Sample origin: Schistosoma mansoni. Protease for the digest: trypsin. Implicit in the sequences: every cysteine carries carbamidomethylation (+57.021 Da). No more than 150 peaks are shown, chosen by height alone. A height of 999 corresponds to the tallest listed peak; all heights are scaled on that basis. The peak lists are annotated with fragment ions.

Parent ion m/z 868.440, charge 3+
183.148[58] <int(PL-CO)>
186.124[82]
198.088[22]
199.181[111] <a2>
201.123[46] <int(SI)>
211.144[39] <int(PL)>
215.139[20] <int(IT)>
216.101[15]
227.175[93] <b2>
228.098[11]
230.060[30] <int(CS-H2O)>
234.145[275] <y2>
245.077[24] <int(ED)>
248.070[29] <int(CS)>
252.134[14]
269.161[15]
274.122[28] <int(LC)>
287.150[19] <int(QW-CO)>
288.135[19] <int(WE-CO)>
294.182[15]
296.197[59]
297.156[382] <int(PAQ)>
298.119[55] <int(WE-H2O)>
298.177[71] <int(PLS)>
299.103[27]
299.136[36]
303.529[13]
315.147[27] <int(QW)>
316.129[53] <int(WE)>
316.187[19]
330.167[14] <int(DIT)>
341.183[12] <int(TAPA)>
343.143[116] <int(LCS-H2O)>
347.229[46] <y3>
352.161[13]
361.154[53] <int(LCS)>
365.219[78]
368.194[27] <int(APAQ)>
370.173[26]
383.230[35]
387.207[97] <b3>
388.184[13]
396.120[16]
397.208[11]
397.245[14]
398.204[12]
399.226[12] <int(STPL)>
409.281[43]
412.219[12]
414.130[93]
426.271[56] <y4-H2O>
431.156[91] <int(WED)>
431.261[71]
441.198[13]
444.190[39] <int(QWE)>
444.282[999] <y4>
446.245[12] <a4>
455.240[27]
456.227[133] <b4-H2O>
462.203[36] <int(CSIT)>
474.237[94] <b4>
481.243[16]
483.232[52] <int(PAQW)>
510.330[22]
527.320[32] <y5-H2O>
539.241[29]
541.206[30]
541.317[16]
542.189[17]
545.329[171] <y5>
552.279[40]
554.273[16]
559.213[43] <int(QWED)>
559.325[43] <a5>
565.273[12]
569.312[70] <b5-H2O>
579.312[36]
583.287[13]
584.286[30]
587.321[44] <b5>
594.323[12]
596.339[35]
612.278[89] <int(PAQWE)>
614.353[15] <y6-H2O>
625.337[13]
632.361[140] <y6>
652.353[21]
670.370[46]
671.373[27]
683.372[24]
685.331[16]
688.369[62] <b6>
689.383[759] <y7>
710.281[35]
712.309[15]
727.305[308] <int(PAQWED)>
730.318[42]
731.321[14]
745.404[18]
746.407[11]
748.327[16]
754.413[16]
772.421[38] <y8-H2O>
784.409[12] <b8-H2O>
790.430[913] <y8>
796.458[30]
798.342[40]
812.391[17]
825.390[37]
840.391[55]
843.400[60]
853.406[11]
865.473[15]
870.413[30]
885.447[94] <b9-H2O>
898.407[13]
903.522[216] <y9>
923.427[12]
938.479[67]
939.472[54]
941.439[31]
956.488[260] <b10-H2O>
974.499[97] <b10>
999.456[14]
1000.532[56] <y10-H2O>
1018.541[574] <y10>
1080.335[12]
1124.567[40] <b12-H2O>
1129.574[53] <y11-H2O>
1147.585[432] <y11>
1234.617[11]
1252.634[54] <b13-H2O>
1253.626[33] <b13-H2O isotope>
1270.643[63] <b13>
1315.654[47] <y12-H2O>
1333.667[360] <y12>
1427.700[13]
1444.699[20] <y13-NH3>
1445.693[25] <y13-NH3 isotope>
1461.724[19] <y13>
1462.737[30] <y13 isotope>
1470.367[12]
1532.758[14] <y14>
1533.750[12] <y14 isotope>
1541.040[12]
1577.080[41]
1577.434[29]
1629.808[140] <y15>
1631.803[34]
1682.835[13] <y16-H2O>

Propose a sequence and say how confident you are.
* LLCSITGGTAPAQWEDITGSTPLSK, probability 99%

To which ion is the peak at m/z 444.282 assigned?
m/z 444.282 is identified as y4, representing the last 4 residues (PLSK), charge 1+.

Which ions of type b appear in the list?
b2, b3, b4, b5, b6, b10 and b13.

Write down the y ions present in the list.
y2, y3, y4, y5, y6, y7, y8, y9, y10, y11, y12, y13, y14 and y15.

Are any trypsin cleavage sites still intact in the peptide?
None were missed.